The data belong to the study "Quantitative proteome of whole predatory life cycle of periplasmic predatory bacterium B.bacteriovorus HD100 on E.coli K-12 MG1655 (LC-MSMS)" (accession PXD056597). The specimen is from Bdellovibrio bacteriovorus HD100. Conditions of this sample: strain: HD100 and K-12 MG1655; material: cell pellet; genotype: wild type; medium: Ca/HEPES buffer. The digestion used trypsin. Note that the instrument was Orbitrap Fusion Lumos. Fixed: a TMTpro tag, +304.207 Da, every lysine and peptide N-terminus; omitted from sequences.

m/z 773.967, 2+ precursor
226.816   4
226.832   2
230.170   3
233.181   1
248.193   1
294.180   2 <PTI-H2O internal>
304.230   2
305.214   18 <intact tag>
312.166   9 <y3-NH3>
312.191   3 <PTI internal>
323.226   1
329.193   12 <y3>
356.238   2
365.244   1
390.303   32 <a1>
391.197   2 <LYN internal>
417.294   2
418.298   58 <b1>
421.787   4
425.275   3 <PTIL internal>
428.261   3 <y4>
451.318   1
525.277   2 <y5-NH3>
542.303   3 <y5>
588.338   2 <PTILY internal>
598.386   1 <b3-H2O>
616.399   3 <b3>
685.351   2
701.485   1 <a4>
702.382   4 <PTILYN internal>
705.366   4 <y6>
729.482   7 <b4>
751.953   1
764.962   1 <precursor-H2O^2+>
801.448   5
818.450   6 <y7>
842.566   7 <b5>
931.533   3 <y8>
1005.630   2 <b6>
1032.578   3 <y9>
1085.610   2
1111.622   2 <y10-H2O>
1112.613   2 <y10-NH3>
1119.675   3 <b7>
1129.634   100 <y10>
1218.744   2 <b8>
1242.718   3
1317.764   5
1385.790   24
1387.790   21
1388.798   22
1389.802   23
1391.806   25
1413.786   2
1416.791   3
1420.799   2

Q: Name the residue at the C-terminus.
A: Residue: arginine (R).

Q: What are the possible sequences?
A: IPTILYNVPGR (strong, 95%)

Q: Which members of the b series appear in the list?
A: b1, b3, b4, b5, b6, b7 and b8.

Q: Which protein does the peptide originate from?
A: 4-hydroxy-tetrahydrodipicolinate synthase (dapA, Q6MRM9), residues 129 to 139.